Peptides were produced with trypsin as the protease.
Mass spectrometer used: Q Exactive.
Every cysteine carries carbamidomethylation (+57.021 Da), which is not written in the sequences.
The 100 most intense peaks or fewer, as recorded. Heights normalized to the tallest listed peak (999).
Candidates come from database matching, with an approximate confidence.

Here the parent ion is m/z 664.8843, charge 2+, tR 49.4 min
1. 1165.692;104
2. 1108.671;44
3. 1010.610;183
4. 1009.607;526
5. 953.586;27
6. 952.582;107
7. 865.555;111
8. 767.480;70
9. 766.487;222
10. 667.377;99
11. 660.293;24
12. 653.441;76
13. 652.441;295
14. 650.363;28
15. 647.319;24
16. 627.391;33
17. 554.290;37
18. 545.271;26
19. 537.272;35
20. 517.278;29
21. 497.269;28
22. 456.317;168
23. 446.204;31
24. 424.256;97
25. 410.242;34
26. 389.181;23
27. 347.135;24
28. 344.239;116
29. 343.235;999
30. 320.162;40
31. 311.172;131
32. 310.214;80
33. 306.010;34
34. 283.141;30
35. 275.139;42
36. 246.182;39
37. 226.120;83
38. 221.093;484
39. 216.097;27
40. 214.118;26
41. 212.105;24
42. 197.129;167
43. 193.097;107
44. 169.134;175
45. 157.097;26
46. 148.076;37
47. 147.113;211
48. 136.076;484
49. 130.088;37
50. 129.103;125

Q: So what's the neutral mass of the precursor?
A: 1327.754 Da; that is (m/z − 1.00728) times 2.

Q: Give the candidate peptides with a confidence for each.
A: YGVGSVNPVIPVK
How sure: 0.99

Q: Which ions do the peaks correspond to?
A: y1-H2O at 129.103, y1-NH3 at 130.088, Imm-Y at 136.076, y1 at 147.113, GV internal at 157.097, PV-CO internal at 169.134, a2 at 193.097, PV internal at 197.129, NP internal at 212.105, VN internal at 214.118, b2 at 221.093, y2 at 246.182, PVI internal at 310.214, VNP internal at 311.172, b3 at 320.162, y3 at 343.235, y3 isotope at 344.239, VNPV internal at 410.242, NPVI internal at 424.256, b5-H2O at 446.204, y4 at 456.317, b6-H2O at 545.271, y6 at 652.441, y6 isotope at 653.441, y7 at 766.487, y8 at 865.555, y9 at 952.582, y9 isotope at 953.586, y10 at 1009.607, y10 isotope at 1010.610, y11 at 1108.671, y12 at 1165.692

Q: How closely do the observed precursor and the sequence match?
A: The m/z should be 664.8823 in theory, so the error is +3.1 ppm.

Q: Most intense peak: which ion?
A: m/z 343.235, ion y3, the last 3 residues (PVK), charge 1+.